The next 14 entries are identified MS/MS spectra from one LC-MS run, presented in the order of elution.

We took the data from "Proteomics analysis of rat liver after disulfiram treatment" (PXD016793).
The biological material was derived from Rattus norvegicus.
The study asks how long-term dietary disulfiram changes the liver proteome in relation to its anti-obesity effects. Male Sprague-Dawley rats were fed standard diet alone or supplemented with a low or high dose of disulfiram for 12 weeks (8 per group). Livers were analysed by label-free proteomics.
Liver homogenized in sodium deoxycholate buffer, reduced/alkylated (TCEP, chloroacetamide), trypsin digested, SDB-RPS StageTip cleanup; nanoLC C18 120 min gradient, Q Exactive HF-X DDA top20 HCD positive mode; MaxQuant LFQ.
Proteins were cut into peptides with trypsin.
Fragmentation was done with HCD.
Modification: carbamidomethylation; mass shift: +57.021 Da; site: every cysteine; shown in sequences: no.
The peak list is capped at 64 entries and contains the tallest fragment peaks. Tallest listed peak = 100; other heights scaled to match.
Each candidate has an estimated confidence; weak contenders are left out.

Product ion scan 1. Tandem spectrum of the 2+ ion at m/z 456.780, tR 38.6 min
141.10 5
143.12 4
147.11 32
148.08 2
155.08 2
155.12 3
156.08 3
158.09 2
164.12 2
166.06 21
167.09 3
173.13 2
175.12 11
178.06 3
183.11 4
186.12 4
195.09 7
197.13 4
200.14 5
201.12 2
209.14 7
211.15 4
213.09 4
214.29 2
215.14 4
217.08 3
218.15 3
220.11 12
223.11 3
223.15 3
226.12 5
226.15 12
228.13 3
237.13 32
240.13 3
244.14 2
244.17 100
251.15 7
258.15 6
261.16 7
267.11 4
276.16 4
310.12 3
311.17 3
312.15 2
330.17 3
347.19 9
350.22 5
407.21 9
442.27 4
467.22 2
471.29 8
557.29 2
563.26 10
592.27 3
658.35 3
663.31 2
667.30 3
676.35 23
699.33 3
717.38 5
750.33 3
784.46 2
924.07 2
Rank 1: KAEIPINK [0.90]
Protein: Growth factor inhibitor (Mtus1, B1A2U8); Location: 557-564
Peak assignments:
147.11 y_1
183.11 b_2-17
200.14 b_2
261.16 y_2
311.17 b_3-18
312.15 b_3-17
442.27 b_4
471.29 y_4
784.46 y_7

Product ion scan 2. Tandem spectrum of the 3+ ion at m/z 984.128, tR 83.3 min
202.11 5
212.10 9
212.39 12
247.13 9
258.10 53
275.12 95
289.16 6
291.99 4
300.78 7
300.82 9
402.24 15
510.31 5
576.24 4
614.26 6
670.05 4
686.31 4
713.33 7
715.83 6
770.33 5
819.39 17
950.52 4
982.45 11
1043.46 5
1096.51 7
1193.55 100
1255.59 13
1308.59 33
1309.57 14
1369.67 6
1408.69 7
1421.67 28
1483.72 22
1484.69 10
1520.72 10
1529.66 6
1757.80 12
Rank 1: HHPYSEHVGGDTLVLDPNYSQSDLGGR [0.90]
Protein: Torsin-1A-interacting protein 2 (Tor1aip2, Q6P752); Location: 112-138
Peak assignments:
212.10 internal PN
247.13 a_2
275.12 b_2
289.16 y_3
402.24 y_4
614.26 internal PYSEH
713.33 internal PYSEHV
715.83 b_13^2+
819.39 y_8
982.45 y_9
1096.51 y_10
1193.55 y_11
1308.59 y_12
1421.67 y_13
1520.72 y_14
1757.80 b_16

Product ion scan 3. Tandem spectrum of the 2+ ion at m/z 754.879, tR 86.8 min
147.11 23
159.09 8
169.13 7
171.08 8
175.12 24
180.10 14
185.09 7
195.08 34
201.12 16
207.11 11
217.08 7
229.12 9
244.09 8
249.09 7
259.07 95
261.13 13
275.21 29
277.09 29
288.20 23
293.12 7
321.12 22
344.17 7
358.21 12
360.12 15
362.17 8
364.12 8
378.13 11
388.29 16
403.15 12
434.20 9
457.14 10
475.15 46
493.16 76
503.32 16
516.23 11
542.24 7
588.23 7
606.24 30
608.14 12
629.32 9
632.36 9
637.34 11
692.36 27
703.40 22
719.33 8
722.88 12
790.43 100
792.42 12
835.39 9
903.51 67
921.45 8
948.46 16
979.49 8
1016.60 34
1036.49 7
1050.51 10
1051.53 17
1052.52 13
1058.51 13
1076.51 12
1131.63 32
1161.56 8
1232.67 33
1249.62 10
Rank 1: (ac)-SM(ox)TDLLSAEDIKK [0.99]
Protein: Parvalbumin alpha (Pvalb, P02625); Location: 2-14
Peak assignments:
147.11 y_1
201.12 internal LS
217.08 internal TD
229.12 internal DL
249.09 a_2
259.07 b_2-18
275.21 y_2
277.09 b_2
360.12 b_3-18
364.12 internal M(ox)TD
378.13 b_3
388.29 y_3
403.15 internal SAED
475.15 b_4-18
493.16 b_4
503.32 y_4
542.24 b_5-64
588.23 b_5-18
606.24 b_5
632.36 y_5
703.40 y_6
719.33 b_6
722.88 parent-64^2+
790.43 y_7
903.51 y_8
1016.60 y_9
1131.63 y_10
1232.67 y_11

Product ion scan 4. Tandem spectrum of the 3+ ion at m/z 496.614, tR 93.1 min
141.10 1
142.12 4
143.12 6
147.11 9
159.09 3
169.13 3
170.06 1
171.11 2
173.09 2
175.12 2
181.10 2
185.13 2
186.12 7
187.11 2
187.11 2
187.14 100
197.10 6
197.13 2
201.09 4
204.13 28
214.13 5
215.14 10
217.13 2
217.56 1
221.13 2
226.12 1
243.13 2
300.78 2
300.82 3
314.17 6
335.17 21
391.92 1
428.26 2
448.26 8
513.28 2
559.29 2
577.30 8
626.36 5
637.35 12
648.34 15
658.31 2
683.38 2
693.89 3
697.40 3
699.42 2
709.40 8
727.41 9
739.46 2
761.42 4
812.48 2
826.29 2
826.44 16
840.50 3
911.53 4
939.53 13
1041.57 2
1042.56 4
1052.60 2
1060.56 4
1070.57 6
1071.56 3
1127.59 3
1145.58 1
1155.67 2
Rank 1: TLGRPTTLAEIMGK [0.99]
Peak assignments:
143.12 internal LG-28
147.11 y_1
171.11 internal LG
173.09 internal AE-28
185.13 internal LA
186.12 y_2-18
187.11 y_2-17
187.14 a_2
197.13 b_2-18
201.09 internal AE
204.13 y_2
214.13 internal GR
215.14 b_2
243.13 internal EI
314.17 internal LAE
335.17 y_3
428.26 b_4
448.26 y_4
559.29 y_5-18
577.30 y_5
626.36 b_6
637.35 y_12^2+
648.34 y_6
693.89 y_13^2+
709.40 b_7-18
727.41 b_7
761.42 y_7
840.50 b_8
911.53 b_9
1042.56 y_10-18
1060.56 y_10

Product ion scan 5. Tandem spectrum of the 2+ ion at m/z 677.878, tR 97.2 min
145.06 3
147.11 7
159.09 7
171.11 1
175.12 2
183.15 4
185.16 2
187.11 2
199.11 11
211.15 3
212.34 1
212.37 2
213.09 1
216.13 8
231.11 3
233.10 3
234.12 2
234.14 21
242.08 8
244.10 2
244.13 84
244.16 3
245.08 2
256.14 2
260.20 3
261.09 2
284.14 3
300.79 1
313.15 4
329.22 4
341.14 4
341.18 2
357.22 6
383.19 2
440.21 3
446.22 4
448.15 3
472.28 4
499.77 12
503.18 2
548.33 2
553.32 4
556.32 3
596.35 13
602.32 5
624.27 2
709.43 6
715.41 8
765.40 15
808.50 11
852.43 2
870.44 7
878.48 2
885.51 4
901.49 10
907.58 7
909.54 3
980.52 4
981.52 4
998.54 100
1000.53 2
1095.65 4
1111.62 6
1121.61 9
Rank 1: SGVLPWLRPDSK [0.99]
Protein: S-adenosylmethionine synthase isoform type-1 (Mat1a, P13444); Location: 171-182
Peak assignments:
145.06 b_2
147.11 y_1
159.09 Imm-W
183.15 internal LP-28
211.15 internal LP
213.09 internal PD
216.13 a_3
234.14 y_2
244.13 b_3
256.14 internal PW-28
284.14 internal PW
329.22 a_4
357.22 b_4
446.22 y_4
499.77 y_8^2+
553.32 internal PWLR
556.32 y_9^2+
602.32 y_5
715.41 y_6
765.40 internal PWLRPD
901.49 y_7
909.54 b_8
980.52 y_8-18
981.52 y_8-17
998.54 y_8
1111.62 y_9
1121.61 b_10

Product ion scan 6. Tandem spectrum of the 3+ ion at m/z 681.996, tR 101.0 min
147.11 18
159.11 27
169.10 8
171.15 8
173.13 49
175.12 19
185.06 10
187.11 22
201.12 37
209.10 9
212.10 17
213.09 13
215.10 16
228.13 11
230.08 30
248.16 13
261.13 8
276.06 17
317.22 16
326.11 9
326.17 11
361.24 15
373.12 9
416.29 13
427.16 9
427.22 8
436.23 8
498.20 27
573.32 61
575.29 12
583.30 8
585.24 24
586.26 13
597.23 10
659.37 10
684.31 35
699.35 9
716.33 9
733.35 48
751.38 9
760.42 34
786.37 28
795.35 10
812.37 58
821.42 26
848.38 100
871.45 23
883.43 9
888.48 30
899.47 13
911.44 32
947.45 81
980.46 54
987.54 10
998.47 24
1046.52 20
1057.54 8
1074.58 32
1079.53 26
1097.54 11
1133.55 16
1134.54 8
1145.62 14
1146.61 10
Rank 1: DNFAHVQVSVVDCPDLTK [0.99]
Peak assignments:
147.11 y_1
159.11 internal VS-28
169.10 internal VS-18
187.11 internal VS
209.10 internal AH
213.09 internal PD
215.10 internal VD
228.13 internal VQ
230.08 b_2
248.16 y_2
276.06 internal DC
326.17 internal PDL
361.24 y_3
373.12 internal DCP
427.22 internal PDLT
573.32 y_5
585.24 b_5
684.31 b_6
716.33 y_6-17
733.35 y_6
812.37 b_7
848.38 y_7
911.44 b_8
947.45 y_8
980.46 b_9-18
998.47 b_9
1046.52 y_9
1079.53 b_10-18
1097.54 b_10
1133.55 y_10
Another precursor seems to contribute: TVLM(ox)NPNIASVQTNEVGLK (3+, m/z 682.03): b_2 201.12, y_3 317.22, y_4 416.29, b_5 575.29, y_6 659.37, y_7 760.42, y_8 888.48, b_8 899.47, y_9 987.54, y_10 1074.58, y_11 1145.62

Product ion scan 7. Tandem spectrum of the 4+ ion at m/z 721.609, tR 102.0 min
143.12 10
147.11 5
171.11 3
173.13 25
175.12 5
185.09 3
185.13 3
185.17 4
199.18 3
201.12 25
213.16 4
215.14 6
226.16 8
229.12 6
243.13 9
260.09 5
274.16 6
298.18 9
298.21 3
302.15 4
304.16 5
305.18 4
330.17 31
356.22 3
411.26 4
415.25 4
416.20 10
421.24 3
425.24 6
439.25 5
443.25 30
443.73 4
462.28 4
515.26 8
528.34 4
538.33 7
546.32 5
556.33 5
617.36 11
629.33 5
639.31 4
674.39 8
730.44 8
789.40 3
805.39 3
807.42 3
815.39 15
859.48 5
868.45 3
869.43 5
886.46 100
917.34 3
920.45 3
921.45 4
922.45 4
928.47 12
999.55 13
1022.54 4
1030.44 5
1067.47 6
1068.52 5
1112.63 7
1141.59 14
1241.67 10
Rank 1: VEPADRHPQCLCLSPTYELALQTGK [0.90]
Peak assignments:
147.11 y_1
201.12 a_2
229.12 b_2
298.18 a_3
305.18 y_3
421.24 y_8-18^2+
546.32 y_5
617.36 y_6
730.44 y_7
805.39 b_7
859.48 y_8
1022.54 y_9
Another precursor seems to contribute: TVELLPDGAANLTK (2+, m/z 721.40): b_3 330.17, b_4 443.25, b_5 556.33, y_8 789.40, y_9 886.46, y_10 999.55, y_11 1112.63, y_12 1241.67

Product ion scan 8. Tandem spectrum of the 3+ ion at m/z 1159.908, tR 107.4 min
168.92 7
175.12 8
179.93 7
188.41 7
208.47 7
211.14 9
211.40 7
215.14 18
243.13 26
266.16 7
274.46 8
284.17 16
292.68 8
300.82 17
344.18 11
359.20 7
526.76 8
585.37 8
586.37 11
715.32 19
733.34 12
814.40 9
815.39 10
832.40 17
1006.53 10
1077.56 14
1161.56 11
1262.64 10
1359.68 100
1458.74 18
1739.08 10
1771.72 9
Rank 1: IETSSSQVAEGQTLDLTCVVPGQAHAQVTWHK [0.90]
Protein: Heparan sulfate proteoglycan 2 (Hspg2, F1LTJ5); Location: 2844-2875
Peak assignments:
215.14 a_2
243.13 b_2
266.16 y_2-18
284.17 y_2
344.18 b_3
715.32 b_7-18
733.34 b_7
814.40 b_8-18
815.39 b_8-17
832.40 b_8
1006.53 y_8
1077.56 y_9
1262.64 y_11
1359.68 y_12
1458.74 y_13

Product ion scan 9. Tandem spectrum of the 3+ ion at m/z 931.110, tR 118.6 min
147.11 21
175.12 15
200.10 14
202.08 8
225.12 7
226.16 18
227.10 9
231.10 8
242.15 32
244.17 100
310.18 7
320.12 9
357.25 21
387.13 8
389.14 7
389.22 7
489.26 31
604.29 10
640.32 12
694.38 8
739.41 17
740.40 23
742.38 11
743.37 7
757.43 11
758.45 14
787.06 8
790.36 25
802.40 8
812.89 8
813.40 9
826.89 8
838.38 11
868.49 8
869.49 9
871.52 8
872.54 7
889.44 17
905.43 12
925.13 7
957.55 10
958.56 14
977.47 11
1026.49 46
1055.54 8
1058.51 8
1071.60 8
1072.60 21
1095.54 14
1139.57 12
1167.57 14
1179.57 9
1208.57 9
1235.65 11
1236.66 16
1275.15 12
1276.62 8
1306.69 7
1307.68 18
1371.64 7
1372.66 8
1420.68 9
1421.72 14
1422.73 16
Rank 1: DGFNPAHVEAGLYGSHIHVWDWQR [0.99]
Protein: Methanethiol oxidase (Selenbp1, Q8VIF7); Location: 212-235
Peak assignments:
175.12 y_1
242.15 internal AGL
320.12 b_3
489.26 y_3
604.29 y_4
790.36 y_5
826.89 b_16^2+
838.38 b_8
889.44 y_6
977.47 y_16^2+
1026.49 y_7
1095.54 y_18^2+
1139.57 y_8
1179.57 y_20^2+
1208.57 b_12
1276.62 y_9
1371.64 b_13
1420.68 y_11

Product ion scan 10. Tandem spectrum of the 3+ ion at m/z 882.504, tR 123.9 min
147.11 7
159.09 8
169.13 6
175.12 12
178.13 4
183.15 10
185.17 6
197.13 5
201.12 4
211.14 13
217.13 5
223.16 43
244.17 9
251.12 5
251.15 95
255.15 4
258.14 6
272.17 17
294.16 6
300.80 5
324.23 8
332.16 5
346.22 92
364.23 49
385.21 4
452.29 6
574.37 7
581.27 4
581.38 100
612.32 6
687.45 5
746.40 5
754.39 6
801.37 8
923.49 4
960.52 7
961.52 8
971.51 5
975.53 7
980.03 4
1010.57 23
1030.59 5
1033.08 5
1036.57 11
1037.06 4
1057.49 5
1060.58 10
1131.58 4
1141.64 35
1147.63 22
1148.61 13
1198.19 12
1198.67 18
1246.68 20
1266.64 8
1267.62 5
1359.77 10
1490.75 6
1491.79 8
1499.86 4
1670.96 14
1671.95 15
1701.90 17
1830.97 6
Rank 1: HLLPLIQCPTLIVHGEKDPLVPR [0.99]
Protein: Biphenyl hydrolase like (Bphl, F7FBS0); Location: 227-249
Peak assignments:
169.13 internal VP-28
175.12 y_1
183.15 internal LP-28
197.13 internal VP
211.14 internal LP
223.16 a_2
251.15 b_2
255.15 y_2-17
258.14 internal EK
272.17 y_2
294.16 internal VHG
324.23 internal LLP
346.22 b_3-18
364.23 b_3
452.29 internal PLIQ
574.37 b_5
581.38 y_5
612.32 internal PLIQC
687.45 b_6
971.51 y_17-17^2+
975.53 b_8
980.03 y_17^2+
1010.57 y_9
1033.08 b_18^2+
1036.57 y_18^2+
1141.64 y_20^2+
1147.63 y_10
1198.19 y_21^2+
1246.68 y_11
1359.77 y_12
1670.96 y_15
1830.97 y_16

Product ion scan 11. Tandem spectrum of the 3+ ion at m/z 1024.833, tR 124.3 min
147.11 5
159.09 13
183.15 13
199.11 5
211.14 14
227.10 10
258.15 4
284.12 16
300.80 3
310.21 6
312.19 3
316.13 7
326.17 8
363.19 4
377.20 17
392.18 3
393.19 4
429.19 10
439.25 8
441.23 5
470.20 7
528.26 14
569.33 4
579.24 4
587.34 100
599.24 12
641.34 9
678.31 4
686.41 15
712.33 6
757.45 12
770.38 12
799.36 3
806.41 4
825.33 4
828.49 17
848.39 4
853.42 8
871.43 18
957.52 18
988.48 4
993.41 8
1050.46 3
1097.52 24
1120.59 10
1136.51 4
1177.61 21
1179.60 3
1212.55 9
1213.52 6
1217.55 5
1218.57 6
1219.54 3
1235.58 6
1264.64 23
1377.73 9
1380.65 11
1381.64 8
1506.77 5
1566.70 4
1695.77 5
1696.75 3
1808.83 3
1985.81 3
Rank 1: YQHVIETPEPGEWELSGYEAAVPITEK [0.99]
Protein: Glucokinase regulatory protein (Gckr, Q07071); Location: 7-33
Peak assignments:
147.11 y_1
159.09 Imm-W
183.15 internal PI-28
199.11 internal TP
211.14 internal PI
227.10 internal PE
258.15 y_2-18
284.12 internal EPG
310.21 internal VPI
312.19 internal PIT
316.13 internal EW
377.20 y_3
429.19 b_3
441.23 internal IETP
470.20 internal PGEW
528.26 b_4
569.33 y_5-18
587.34 y_5
599.24 internal PGEWE
641.34 b_5
686.41 y_6
712.33 internal PGEWEL
757.45 y_7
770.38 b_6
828.49 y_8
848.39 b_14^2+
853.42 b_7-18
871.43 b_7
957.52 y_9
988.48 y_18^2+
1097.52 b_9
1120.59 y_10
1177.61 y_11
1264.64 y_12
1377.73 y_13
1380.65 b_12
1506.77 y_14
1695.77 b_14
1808.83 b_15

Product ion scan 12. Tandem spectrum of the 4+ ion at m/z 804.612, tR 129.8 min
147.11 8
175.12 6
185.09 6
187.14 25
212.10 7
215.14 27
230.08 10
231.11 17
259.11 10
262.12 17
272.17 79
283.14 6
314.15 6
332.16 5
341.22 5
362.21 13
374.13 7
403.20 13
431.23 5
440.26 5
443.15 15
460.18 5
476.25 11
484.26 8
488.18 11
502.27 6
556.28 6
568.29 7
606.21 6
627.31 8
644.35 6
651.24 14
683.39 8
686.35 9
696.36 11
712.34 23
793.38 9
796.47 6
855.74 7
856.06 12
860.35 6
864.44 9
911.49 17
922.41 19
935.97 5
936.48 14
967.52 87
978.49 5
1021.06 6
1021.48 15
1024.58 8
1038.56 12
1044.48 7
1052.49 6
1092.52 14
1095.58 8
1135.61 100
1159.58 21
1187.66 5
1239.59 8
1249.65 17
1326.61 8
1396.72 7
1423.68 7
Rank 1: (pyro)-QFDNYGEEFTMHDTIGCYLDIDKGHVK [0.90]
Protein: ATP-dependent RNA helicase DDX1 (Ddx1, Q641Y8); Location: 178-204
Peak assignments:
147.11 y_1
231.11 a_2
259.11 b_2
374.13 b_3
440.26 y_4
488.18 b_4
651.24 b_5
683.39 y_6
796.47 y_7
855.74 y_22^3+
911.49 y_8
935.97 y_16^2+
1024.58 y_9
1187.66 y_10

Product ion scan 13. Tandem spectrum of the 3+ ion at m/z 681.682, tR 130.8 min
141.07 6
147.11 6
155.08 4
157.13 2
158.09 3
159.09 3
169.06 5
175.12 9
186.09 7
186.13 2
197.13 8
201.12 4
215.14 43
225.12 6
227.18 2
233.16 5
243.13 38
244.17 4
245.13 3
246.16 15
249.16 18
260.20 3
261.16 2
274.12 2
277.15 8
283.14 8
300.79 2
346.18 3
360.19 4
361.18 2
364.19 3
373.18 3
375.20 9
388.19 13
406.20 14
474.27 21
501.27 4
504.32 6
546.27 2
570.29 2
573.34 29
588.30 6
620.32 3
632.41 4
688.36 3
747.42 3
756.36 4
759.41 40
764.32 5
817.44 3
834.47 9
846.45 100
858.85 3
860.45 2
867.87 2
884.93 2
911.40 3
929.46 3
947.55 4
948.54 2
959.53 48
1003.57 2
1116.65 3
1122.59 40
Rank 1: ANPGFSM(ox)LDFLSDKPFIK [0.90]
Peak assignments:
147.11 y_1
158.09 a_2
169.06 b_2-17
186.09 b_2
260.20 y_2
283.14 b_3
504.32 y_4
632.41 y_5
817.44 y_7-17
834.47 y_7
947.55 y_8

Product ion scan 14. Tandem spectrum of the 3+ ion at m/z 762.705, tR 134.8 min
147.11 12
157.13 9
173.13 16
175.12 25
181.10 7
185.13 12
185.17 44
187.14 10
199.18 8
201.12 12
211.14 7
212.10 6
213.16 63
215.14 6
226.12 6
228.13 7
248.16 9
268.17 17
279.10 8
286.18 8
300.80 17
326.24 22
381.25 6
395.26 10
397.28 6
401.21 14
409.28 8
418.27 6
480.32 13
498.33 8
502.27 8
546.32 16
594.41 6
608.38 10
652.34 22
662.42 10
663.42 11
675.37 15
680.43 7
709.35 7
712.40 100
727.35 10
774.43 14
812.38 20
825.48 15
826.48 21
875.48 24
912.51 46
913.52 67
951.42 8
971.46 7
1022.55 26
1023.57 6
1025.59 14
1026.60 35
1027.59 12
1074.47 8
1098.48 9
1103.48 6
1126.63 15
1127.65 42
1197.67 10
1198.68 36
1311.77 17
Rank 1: NPLSDSLYDCVFTVEGAGLTK [0.90]
Protein: Protein-glutamine gamma-glutamyltransferase 2 (Tgm2, Q9WVJ6); Location: 610-630
Peak assignments:
147.11 y_1
201.12 y_4-17^2+
212.10 b_2
248.16 y_2
418.27 y_4
546.32 y_6
675.37 y_7
709.35 b_7-18
727.35 b_7
774.43 y_8
875.48 y_9
1022.55 y_10
Another precursor seems to contribute: VLLATLSIPITPER (2+, m/z 761.96): y_1 175.12, b_2 213.16, b_3 326.24, b_4 397.28, y_3 401.21, b_5 498.33, y_6 712.40, y_7 825.48, y_8 912.51, y_9 1025.59